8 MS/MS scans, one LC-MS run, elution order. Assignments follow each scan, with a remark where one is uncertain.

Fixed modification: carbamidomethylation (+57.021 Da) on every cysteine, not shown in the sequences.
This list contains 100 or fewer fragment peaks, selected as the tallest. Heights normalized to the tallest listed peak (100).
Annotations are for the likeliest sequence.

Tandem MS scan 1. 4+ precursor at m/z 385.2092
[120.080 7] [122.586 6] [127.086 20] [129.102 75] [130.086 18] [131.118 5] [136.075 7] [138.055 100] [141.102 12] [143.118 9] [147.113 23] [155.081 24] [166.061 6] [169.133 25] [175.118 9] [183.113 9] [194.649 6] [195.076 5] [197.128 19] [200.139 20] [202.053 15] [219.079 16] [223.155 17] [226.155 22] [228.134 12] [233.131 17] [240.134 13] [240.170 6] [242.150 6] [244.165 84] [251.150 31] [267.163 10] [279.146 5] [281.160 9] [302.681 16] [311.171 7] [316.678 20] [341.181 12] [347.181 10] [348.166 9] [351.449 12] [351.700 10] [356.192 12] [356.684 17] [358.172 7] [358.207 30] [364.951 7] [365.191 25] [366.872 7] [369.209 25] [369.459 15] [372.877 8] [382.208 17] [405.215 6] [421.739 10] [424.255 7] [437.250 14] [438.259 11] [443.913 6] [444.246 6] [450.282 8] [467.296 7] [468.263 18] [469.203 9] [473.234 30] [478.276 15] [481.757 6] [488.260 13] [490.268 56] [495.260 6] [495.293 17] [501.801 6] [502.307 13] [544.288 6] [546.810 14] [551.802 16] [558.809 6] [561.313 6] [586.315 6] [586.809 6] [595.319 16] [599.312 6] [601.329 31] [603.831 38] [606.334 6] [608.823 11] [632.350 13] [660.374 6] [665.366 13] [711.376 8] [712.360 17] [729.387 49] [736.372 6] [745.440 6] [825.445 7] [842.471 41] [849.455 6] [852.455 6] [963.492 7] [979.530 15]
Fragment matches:
147.113 y1 +K
244.165 y2 +P
122.586 y2^2+
358.207 y3 +N
473.234 y4 +D
601.329 y5 +K
729.387 y6 +Q
842.471 y7 +I
421.739 y7^2+
979.530 y8 +H
490.268 y8^2+
546.810 y9^2+ +L
603.831 y10^2+ +N
660.374 y11^2+ +I
219.079 b2 +AM(ox)
405.215 b7^2+
129.102 y1-H2O
130.086 y1-NH3
226.155 y2-H2O
341.181 y3-NH3
711.376 y6-H2O
712.360 y6-NH3
356.192 y6-H2O^2+
356.684 y6-NH3^2+
825.445 y7-NH3
481.757 y8-NH3^2+
595.319 y10-NH3^2+
155.081 b2-CH4SO
382.208 b4-CH4SO
495.293 b5-CH4SO
632.350 b6-CH4SO
369.209 p-CH4SO^4+
358.172 int KDN
365.191 int NLH
478.276 int INLH
369.459 p-CH4SO^4+ isotope
Proposed peptide: AM(ox)INLHIQKDNPK, probability 0.99
Modified residues: oxidation on M2 | Intensity explained: 52%

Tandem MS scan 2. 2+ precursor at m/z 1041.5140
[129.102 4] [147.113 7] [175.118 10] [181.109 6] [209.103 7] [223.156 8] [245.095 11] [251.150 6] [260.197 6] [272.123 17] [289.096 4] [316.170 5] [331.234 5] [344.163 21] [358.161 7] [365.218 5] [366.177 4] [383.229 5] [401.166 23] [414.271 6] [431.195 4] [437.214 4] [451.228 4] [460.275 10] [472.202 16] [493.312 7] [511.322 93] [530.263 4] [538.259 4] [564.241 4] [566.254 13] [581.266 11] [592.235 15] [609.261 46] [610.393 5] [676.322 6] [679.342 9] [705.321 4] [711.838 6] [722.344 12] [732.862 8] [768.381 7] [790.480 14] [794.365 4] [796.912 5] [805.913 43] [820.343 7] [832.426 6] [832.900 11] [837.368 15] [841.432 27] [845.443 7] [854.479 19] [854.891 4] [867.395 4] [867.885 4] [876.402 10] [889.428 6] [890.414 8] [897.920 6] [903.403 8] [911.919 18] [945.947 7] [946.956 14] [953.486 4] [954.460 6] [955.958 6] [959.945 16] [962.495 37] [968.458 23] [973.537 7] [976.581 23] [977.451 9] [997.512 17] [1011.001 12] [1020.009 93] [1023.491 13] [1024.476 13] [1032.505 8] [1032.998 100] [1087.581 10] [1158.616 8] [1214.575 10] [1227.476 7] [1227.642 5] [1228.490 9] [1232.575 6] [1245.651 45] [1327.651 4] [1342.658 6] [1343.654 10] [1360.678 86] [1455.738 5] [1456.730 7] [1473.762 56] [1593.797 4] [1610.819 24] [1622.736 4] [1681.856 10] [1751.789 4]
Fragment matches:
147.113 y1 +K
260.197 y2 +I
331.234 y3 +A
460.275 y4 +E
845.443 y7 +NRD
973.537 y8 +K
1087.581 y9 +N
1158.616 y10 +A
1245.651 y11 +S
1360.678 y12 +D
1473.762 y13 +I
1610.819 y14 +H
805.913 y14^2+
1681.856 y15 +A
841.432 y15^2+
962.495 y17^2+ +LE
272.123 b2 +(carb)-DL
401.166 b3 +E
472.202 b4 +A
609.261 b5 +H
722.344 b6 +I
837.368 b7 +D
1622.736 b14
1751.789 b15 +E
876.402 b15^2+
911.919 b16^2+ +A
968.458 b17^2+ +I
129.102 y1-H2O
1227.642 y11-H2O
1342.658 y12-H2O
1343.654 y12-NH3
1455.738 y13-H2O
1456.730 y13-NH3
1593.797 y14-NH3
796.912 y14-H2O^2+
832.426 y15-H2O^2+
953.486 y17-H2O^2+
867.395 b15-H2O^2+
867.885 b15-NH3^2+
903.403 b16-NH3^2+
959.945 b17-NH3^2+
581.266 a5
1032.505 p-H2O^2+
1032.998 p-NH3^2+
181.109 int AH-CO
209.103 int AH
223.156 int HI-CO
251.150 int HI
366.177 int HID
437.214 int AHID
451.228 int LEAH
Proposed peptide: (carb)-DLEAHIDSANKNRDEAIK, probability 0.99
Modified residues: carbamylation on the N-terminus | Intensity explained: 58%

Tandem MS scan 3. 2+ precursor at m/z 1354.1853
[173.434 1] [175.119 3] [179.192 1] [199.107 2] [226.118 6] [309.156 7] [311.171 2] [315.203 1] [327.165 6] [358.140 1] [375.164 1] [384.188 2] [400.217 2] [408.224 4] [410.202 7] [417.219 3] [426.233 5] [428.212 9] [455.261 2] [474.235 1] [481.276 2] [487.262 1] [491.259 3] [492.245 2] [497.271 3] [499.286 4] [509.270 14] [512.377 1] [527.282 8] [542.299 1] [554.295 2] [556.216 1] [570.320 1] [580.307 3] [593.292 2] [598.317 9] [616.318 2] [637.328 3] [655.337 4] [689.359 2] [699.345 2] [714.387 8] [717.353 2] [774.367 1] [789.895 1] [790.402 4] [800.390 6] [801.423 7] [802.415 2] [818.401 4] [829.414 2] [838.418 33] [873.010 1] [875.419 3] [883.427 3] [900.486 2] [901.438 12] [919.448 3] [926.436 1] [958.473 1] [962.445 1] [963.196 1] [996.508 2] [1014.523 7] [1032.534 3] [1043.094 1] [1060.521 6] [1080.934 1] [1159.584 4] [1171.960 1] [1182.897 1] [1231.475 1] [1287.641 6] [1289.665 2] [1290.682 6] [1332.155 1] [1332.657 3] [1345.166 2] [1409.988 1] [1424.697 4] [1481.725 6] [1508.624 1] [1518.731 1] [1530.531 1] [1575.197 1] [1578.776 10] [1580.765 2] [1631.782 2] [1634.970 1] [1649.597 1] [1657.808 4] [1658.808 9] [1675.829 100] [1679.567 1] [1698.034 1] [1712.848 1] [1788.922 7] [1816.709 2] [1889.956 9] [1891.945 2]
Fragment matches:
175.119 y1 +R
417.219 y3 +NQ
714.387 y6 +PTV
801.423 y7 +S
900.486 y8 +V
1060.521 y9 +C
1159.584 y10 +V
1287.641 y11 +Q
1424.697 y12 +H
1481.725 y13 +G
1578.776 y14 +P
789.895 y14^2+
1675.829 y15 +P
838.418 y15^2+
1788.922 y16 +I
1889.956 y17 +T
199.107 b2 +TP
327.165 b3 +Q
428.212 b4 +T
527.282 b5 +V
598.317 b6 +A
655.337 b7 +G
818.401 b8 +Y
919.448 b9 +T
1032.534 b10 +I
1657.808 y15-H2O
1658.808 y15-NH3
829.414 y15-H2O^2+
309.156 b3-H2O
410.202 b4-H2O
509.270 b5-H2O
580.307 b6-H2O
637.328 b7-H2O
800.390 b8-H2O
901.438 b9-H2O
1014.523 b10-H2O
400.217 a4
499.286 a5
570.320 a6
790.402 a8
1345.166 p-H2O^2+
226.118 int PQ
426.233 int PQTV
497.271 int PQTVA
554.295 int PQTVAG
616.318 int PPGHQV
Proposed peptide: TPQTVAGYTIPPGHQVCVSPTVNQR, probability 0.99
Modified residues: only the fixed ones | Intensity explained: 80%

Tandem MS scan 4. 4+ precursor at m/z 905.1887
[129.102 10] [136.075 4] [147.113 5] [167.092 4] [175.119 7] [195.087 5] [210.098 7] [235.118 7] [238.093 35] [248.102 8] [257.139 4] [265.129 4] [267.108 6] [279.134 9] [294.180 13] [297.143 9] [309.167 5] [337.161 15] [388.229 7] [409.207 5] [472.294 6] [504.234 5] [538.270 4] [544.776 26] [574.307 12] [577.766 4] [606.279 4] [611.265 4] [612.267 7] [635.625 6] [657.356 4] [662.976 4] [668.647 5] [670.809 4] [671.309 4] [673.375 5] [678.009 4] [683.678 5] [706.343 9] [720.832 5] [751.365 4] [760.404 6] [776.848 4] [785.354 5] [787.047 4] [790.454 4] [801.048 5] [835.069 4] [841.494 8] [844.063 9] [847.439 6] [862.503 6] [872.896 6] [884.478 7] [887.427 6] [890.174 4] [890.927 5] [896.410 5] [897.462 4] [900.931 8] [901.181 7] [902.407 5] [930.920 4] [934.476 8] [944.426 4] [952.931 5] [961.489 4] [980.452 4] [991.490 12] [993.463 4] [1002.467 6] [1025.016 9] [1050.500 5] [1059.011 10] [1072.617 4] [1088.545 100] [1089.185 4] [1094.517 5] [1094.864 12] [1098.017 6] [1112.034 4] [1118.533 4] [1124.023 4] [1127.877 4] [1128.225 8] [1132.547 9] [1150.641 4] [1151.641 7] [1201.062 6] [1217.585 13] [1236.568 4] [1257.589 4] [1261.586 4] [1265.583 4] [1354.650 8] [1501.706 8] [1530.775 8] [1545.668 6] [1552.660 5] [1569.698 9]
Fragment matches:
175.119 y1 +R
388.229 y4 +VGG
574.307 y5 +W
673.375 y6 +V
760.404 y7 +S
847.439 y8 +S
934.476 y9 +S
991.490 y10 +G
1088.545 y11 +P
544.776 y11^2+
1217.585 y12 +E
1354.650 y13 +H
1501.706 y14 +F
751.365 y14^2+
1025.016 y19^2+
683.678 y19^3+
1094.517 y30^3+
238.093 b2 +(carb)-GH
337.161 b3 +V
265.129 b7^3+
504.234 b9^2+ +VD
577.766 b10^2+ +F
606.279 b11^2+ +G
720.832 b13^2+ +QT
1569.698 b14 +E
785.354 b14^2+
902.407 b16^2+ +PH
952.931 b17^2+ +T
635.625 b17^3+
1002.467 b18^2+ +V
668.647 b18^3+
1059.011 b19^2+ +L
706.343 b19^3+
1132.547 b20^2+ +F
1201.062 b21^2+ +H
801.048 b21^3+
1265.583 b22^2+ +E
844.063 b22^3+
1552.660 b14-NH3
944.426 b17-NH3^2+
993.463 b18-H2O^2+
1050.500 b19-NH3^2+
1124.023 b20-NH3^2+
210.098 a2
309.167 a3
900.931 p-NH3^4+
235.118 int PH
267.108 int HE
901.181 p-NH3^4+ isotope
Proposed peptide: (carb)-GHVGQDRVDFGQTEPHTVLFHEPGSSSVWVGGR, probability 0.99
Modified residues: carbamylation on the N-terminus | Intensity explained: 63%

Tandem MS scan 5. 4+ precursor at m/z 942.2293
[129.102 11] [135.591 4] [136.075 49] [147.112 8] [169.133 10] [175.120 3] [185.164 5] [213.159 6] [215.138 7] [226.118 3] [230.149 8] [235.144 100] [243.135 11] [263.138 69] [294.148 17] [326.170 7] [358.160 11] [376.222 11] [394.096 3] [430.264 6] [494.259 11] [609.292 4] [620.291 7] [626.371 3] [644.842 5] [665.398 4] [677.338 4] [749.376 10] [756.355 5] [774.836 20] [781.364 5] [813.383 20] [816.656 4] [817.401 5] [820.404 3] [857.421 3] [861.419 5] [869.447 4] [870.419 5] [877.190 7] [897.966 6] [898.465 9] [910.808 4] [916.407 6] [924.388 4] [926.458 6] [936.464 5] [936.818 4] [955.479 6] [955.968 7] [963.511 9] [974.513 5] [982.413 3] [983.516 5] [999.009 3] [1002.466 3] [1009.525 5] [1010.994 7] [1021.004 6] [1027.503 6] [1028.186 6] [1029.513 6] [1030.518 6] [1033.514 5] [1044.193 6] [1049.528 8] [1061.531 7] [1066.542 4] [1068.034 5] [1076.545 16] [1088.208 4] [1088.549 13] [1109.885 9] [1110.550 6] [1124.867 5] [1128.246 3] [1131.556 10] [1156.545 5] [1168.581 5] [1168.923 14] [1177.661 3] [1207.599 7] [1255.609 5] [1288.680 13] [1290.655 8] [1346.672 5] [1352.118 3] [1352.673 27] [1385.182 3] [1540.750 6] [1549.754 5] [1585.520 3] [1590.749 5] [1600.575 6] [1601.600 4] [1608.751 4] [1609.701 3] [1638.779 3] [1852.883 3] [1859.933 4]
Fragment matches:
147.112 y1 +K
294.148 y2 +M(ox)
494.259 y4 +SI
609.292 y5 +D
756.355 y6 +F
813.383 y7 +G
926.458 y8 +I
1027.503 y9 +T
1156.545 y10 +E
1255.609 y11 +V
1352.673 y12 +P
1030.518 y27^3+
1049.528 y28^3+ +G
1168.581 y31^3+ +LED
263.138 b2 +YV
376.222 b3 +L
620.291 b5 +ED
1207.599 b21^2+
129.102 y1-H2O
230.149 y2-CH4SO
430.264 y4-CH4SO
749.376 y7-CH4SO
963.511 y9-CH4SO
817.401 y15-H2O^2+
974.513 y18-NH3^2+
235.144 a2
185.164 int VL-CO
213.159 int VL
215.138 int TI
243.135 int LE
326.170 int PVE
358.160 int LED
136.075 imm Y
1168.923 y31^3+ isotope
Proposed peptide: YVLEDGPEEDRKEQIVTIGNKPVETIGFDSIM(ox)K, probability 0.90
Modified residues: oxidation on M32 | Intensity explained: 57%

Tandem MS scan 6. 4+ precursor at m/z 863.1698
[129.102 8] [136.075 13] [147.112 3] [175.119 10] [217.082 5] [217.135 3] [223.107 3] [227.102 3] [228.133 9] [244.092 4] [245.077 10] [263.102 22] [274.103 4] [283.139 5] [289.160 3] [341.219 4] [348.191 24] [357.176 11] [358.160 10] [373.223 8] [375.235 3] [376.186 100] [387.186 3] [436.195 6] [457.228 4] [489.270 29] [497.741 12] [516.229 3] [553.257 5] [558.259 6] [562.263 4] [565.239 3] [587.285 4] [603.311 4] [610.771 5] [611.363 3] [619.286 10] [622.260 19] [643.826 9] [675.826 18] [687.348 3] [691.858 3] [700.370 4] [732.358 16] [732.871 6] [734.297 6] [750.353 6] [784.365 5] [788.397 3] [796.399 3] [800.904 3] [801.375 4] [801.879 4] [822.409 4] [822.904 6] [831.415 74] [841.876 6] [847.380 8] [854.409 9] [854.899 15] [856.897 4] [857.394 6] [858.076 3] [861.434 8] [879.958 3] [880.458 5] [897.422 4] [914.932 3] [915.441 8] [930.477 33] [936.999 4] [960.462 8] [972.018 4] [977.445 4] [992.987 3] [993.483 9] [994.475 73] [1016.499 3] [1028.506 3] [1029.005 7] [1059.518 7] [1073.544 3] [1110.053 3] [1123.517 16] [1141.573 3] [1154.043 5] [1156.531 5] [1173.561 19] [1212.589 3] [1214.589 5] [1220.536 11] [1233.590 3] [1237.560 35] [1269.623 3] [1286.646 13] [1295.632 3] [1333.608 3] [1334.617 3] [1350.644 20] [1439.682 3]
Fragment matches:
175.119 y1 +R
375.235 y3 +SL
611.363 y5 +HV
1214.589 y10
801.375 y13^2+ +YSH
914.932 y15^2+ +VQ
992.987 y17^2+ +GV
1028.506 y18^2+ +A
245.077 b2 +DE
358.160 b3 +L
457.228 b4 +V
861.434 b7 +KFE
1334.617 y11-NH3
856.897 y14-NH3^2+
1212.589 b11-H2O
217.082 a2
136.075 imm Y
801.879 y13^2+ isotope
857.394 y14-NH3^2+ isotope
915.441 y15^2+ isotope
993.483 y17^2+ isotope
1029.005 y18^2+ isotope
Proposed peptide: DELVKFEPGQSYAGVVQYSHSQMQEHVSLR as its M+1 isotope, probability 0.60; alternatively DELVKFEPGQSYAGVVQ(deam)YSHSQMQEHVSLR, probability 0.25

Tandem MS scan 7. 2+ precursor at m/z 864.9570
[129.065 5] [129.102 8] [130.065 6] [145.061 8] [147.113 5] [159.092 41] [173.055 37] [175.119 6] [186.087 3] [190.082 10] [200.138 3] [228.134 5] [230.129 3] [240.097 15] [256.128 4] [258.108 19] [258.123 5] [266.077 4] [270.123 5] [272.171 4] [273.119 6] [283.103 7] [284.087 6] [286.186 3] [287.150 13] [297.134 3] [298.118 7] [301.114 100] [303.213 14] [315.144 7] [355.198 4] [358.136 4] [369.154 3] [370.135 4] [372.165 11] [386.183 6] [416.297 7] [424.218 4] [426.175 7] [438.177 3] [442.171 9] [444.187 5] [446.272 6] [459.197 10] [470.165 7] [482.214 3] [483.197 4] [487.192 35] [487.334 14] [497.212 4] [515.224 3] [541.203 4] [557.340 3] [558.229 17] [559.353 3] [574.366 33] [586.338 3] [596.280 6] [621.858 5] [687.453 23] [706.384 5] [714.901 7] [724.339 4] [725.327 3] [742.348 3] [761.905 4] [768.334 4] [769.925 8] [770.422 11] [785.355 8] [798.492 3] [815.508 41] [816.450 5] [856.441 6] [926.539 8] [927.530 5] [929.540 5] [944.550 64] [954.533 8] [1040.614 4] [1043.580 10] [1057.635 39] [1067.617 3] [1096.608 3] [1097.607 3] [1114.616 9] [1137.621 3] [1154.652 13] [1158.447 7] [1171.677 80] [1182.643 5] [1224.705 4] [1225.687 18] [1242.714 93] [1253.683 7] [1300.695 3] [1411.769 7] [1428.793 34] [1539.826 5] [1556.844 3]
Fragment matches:
147.113 y1 +K
303.213 y2 +R
416.297 y3 +I
487.334 y4 +A
574.366 y5 +S
687.453 y6 +L
815.508 y7 +Q
944.550 y8 +E
1057.635 y9 +L
1171.677 y10 +N
586.338 y10^2+
1242.714 y11 +A
621.858 y11^2+
1428.793 y12 +W
714.901 y12^2+
1556.844 y13 +Q
173.055 b1 +(carb)-E
301.114 b2 +Q
487.192 b3 +W
558.229 b4 +A
785.355 b6 +NL
129.102 y1-H2O
286.186 y2-NH3
557.340 y5-NH3
926.539 y8-H2O
927.530 y8-NH3
1040.614 y9-NH3
1154.652 y10-NH3
1224.705 y11-H2O
1225.687 y11-NH3
1411.769 y12-NH3
706.384 y12-NH3^2+
1539.826 y13-NH3
769.925 y13-H2O^2+
770.422 y13-NH3^2+
283.103 b2-H2O
284.087 b2-NH3
470.165 b3-NH3
541.203 b4-NH3
768.334 b6-NH3
145.061 a1
273.119 a2
459.197 a3
856.441 p-NH3^2+
186.087 int AN
200.138 int NL-CO
228.134 int NL
230.129 int WA-CO
240.097 int EQ-H2O
258.108 int EQ
258.123 int WA
287.150 int QW-CO
315.144 int QW
372.165 int WAN
386.183 int QWA
159.092 imm W
Proposed peptide: (carb)-EQWANLEQLSAIRK, probability 0.99
Modified residues: carbamylation on the N-terminus | Intensity explained: 82%

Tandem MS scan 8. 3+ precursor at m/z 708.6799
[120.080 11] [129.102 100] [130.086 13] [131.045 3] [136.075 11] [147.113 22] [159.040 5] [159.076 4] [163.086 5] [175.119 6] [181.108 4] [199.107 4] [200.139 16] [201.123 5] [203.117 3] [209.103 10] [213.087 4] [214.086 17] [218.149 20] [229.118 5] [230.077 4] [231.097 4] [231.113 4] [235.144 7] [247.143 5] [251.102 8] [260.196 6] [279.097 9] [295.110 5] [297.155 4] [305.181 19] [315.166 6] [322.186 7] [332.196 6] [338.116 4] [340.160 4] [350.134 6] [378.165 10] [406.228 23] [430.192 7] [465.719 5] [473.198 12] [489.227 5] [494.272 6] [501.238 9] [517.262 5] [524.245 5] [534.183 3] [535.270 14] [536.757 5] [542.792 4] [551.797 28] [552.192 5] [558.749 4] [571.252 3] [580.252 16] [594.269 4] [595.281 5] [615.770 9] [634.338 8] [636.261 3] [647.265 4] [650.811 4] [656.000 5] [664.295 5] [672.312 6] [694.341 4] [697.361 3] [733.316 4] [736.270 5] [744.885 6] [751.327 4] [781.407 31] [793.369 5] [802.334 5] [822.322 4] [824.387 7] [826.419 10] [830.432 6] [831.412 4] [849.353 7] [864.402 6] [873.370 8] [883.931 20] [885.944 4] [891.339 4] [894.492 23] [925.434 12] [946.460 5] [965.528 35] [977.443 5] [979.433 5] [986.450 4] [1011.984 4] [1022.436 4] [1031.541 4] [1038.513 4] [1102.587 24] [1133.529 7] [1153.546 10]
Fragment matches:
147.113 y1 +K
218.149 y2 +A
305.181 y3 +S
406.228 y4 +T
535.270 y5 +E
634.338 y6 +V
781.407 y7 +F
894.492 y8 +I
965.528 y9 +A
1102.587 y10 +H
551.797 y10^2+
744.885 y14^2+
826.419 y15^2+ +Y
883.931 y16^2+ +D
656.000 y18^3+ +AK
159.040 b1 +(carb)-D
230.077 b2 +A
473.198 b4 +KD
636.261 b5 +Y
822.322 b7 +AD
1022.436 b9 +SI
580.252 b10^2+ +H
615.770 b11^2+ +A
672.312 b12^2+ +I
129.102 y1-H2O
130.086 y1-NH3
200.139 y2-H2O
201.123 y2-NH3
517.262 y5-H2O
542.792 y10-H2O^2+
340.160 b3-H2O
891.339 b8-H2O
571.252 b10-H2O^2+
131.045 a1
159.076 int SA
181.108 int HA-CO
209.103 int HA
213.087 int ET-H2O
229.118 int VE
231.097 int ET
247.143 int FV
251.102 int DY-CO
279.097 int DY
315.166 int AKD
322.186 int IHA
332.196 int AIF
350.134 int DYA
120.080 imm F
136.075 imm Y
Proposed peptide: (carb)-DAKDYADSIHAIFVETSAK, probability 0.99
Modified residues: carbamylation on the N-terminus | Intensity explained: 68%

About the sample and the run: Organism: Homo sapiens. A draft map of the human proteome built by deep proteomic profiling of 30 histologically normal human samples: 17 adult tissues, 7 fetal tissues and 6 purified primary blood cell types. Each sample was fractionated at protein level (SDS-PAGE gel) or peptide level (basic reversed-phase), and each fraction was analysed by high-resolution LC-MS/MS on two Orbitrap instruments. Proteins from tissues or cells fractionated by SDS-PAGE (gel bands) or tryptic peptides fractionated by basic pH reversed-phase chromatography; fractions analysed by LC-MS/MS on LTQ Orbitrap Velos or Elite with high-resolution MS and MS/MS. enzyme=trypsin. Note that fragmentation was by HCD.